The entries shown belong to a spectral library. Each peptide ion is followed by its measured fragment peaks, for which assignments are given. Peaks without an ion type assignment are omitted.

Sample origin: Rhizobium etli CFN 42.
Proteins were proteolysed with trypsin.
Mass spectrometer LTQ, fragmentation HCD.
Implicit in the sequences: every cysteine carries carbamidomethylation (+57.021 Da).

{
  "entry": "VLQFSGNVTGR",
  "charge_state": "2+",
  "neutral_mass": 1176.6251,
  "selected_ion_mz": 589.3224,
  "peakList": [[120.081, 34, "imm F"], [175.120, 170, "y_1"], [185.166, 408, "a_2"], [213.161, 215, "b_2"], [232.141, 95, "y_2"], [242.151, 131, "LQ internal"], [248.141, 67, "QF-CO internal"], [259.106, 45, "SGN internal"], [276.136, 48, "QF internal"], [333.190, 178, "y_3"], [337.168, 35, "y_7-NH3++"], [341.220, 190, "b_3"], [432.257, 80, "y_4"], [474.241, 423, "y_9-H2O++"], [483.247, 27, "y_9++"], [488.288, 32, "b_4"], [546.301, 62, "y_5"], [603.324, 224, "y_6"], [690.356, 569, "y_7"], [837.425, 999, "y_8"], [948.456, 131, "y_9-NH3"], [965.484, 569, "y_9"], [1078.569, 38, "y_10"]]
}
P(correct): 99%

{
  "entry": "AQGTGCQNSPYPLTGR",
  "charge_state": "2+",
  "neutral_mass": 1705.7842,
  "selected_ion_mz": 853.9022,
  "peakList": [[159.077, 27, "GT internal"], [175.120, 96, "y_1"], [183.077, 119, "b_2-NH3"], [200.104, 205, "b_2"], [232.142, 283, "y_2"], [257.125, 58, "b_3"], [289.097, 40, "CQ internal"], [333.190, 255, "y_3"], [340.164, 25, "b_4-H2O"], [344.158, 37, "QGTG internal"], [358.174, 40, "b_4"], [397.185, 28, "b_5-H2O"], [415.195, 24, "b_5"], [446.274, 79, "y_4"], [526.302, 36, "y_5-NH3"], [543.327, 999, "y_5"], [557.216, 38, "b_6-H2O"], [685.277, 31, "b_7-H2O"], [706.390, 83, "y_6"], [745.348, 23, "y_14-H2O++"], [745.849, 26, "y_14-NH3++"], [800.301, 25, "b_8-NH3"], [803.444, 836, "y_7"], [809.879, 25, "y_15-NH3++"], [817.324, 31, "b_8"], [872.464, 26, "y_8-H2O"], [886.350, 36, "b_9-H2O"], [887.340, 30, "b_9-NH3"], [890.477, 399, "y_8"], [904.356, 52, "b_9"], [986.504, 25, "y_9-H2O"], [1004.521, 371, "y_9"], [1114.570, 23, "y_10-H2O"], [1115.554, 71, "y_10-NH3"], [1132.581, 188, "y_10"], [1146.469, 34, "b_11-H2O"], [1147.458, 29, "b_11-NH3"], [1164.480, 35, "b_11"], [1292.614, 130, "y_11"], [1349.633, 303, "y_12"], [1450.683, 55, "y_13"], [1490.687, 40, "y_14-NH3"], [1507.701, 257, "y_14"]]
}
P(correct): 99%

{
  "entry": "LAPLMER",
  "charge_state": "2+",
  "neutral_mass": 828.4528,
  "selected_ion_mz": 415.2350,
  "peakList": [[157.134, 425, "a_2"], [158.093, 93, "y_1-NH3"], [175.120, 453, "y_1"], [183.150, 454, "PL-CO internal"], [185.129, 175, "b_2"], [211.145, 200, "PL internal"], [304.163, 71, "y_2"], [323.175, 999, "y_5++"], [342.187, 40, "PLM internal"], [418.177, 53, "y_3-NH3"], [435.204, 868, "y_3"], [548.289, 932, "y_4"], [628.316, 55, "y_5-NH3"], [645.342, 988, "y_5"], [716.377, 72, "y_6"]]
}
P(correct): 99%

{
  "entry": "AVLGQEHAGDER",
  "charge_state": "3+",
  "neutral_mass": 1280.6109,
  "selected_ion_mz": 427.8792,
  "peakList": [[110.072, 478, "imm H"], [143.119, 900, "a_2"], [158.093, 766, "y_1-NH3"], [171.114, 285, "b_2"], [175.120, 887, "y_1"], [304.163, 999, "y_2"], [342.658, 162, "y_6++"], [476.212, 176, "y_4"], [499.720, 457, "y_9++"], [547.251, 415, "y_5"], [556.262, 338, "y_10++"], [684.310, 346, "y_6"], [813.354, 232, "y_7"]]
}
P(correct): 99%

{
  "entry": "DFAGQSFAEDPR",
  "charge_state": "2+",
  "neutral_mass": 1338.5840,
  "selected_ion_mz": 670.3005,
  "peakList": [[120.081, 36, "imm F"], [129.067, 17, "AG internal"], [175.120, 77, "y_1"], [186.088, 24, "GQ internal"], [219.114, 12, "FA internal"], [235.109, 386, "a_2"], [254.162, 14, "y_2-H2O"], [255.146, 24, "y_2-NH3"], [257.126, 39, "AGQ internal"], [263.104, 248, "b_2"], [272.173, 999, "y_2"], [273.120, 13, "GQS internal"], [316.131, 13, "b_3-H2O"], [334.141, 87, "b_3"], [344.158, 15, "AGQS internal"], [387.201, 24, "y_3"], [391.162, 40, "b_4"], [491.227, 14, "a_5"], [516.243, 25, "y_4"], [519.222, 17, "b_5"], [587.280, 95, "y_5"], [734.349, 108, "y_6"], [821.382, 247, "y_7"], [931.431, 12, "y_8-H2O"], [949.440, 60, "y_8"], [989.438, 24, "y_9-NH3"], [1006.462, 200, "y_9"], [1077.498, 111, "y_10"]]
}
P(correct): 99%